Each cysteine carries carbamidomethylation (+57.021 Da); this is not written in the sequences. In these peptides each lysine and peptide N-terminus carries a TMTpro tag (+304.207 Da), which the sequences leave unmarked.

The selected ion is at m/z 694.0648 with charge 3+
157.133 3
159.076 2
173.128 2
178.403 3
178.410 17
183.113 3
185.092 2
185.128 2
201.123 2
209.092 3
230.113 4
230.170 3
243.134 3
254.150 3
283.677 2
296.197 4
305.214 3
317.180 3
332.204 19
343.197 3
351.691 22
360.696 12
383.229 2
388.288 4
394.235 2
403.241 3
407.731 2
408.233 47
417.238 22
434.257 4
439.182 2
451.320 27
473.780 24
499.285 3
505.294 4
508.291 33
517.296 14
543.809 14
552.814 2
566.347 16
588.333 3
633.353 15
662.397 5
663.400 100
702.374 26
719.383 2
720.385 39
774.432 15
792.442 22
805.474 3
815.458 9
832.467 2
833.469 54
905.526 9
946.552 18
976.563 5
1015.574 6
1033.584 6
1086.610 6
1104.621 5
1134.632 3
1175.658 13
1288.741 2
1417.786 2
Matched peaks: 451.320 = y1; 566.347 = y2; 283.677 = y2^2; 663.400 = y3; 332.204 = y3^2; 792.442 = y4; 905.526 = y5; 976.563 = y6; 1134.632 = y8; 434.257 = b1; 505.294 = b2; 633.353 = b3; 720.385 = b4; 833.469 = b5; 946.552 = b6; 1033.584 = b7; 1104.621 = b8; 1175.658 = b9; 1288.741 = b10; 1417.786 = b11; 774.432 = y4-H2O; 702.374 = b4-H2O; 815.458 = b5-H2O; 1015.574 = b7-H2O; 1086.610 = b8-H2O; 805.474 = a5; 157.133 = internal-AI-CO; 159.076 = internal-SA; 173.128 = internal-SL-CO; 183.113 = internal-SL-H2O; 185.128 = internal-AI; 201.123 = internal-SL; 230.113 = internal-SAA; 243.134 = internal-IE; 343.197 = internal-ISAA; 305.214 = whole tag
Putative peptide: EAQSLISAAIEPDK
Probability: 99%
Theoretical neutral mass: 2079.1709 Da | Matched intensity: 64% | Cleavages seen: 13 of 13 | Protein: Serine/arginine-rich splicing factor 11 (SRSF11, Q05519) | Location: 228-241 | Protein's organism: Homo sapiens | Neutral mass: 2079.173 Da | Residues the ladder does not order: none

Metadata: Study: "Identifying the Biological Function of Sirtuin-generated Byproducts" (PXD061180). organism=Homo sapiens. Sample conditions: strain: HCT116; material: cell lysate; extract: soluble fraction after 48-58 °C heat gradient; multiplexed treatments: water control, O-acetyl-ADP-ribose, ADP-ribose, nicotinamide, NAD, AMP (1 mM each). The protease used was trypsin. Instrument: Orbitrap Fusion Lumos (fragmentation by HCD).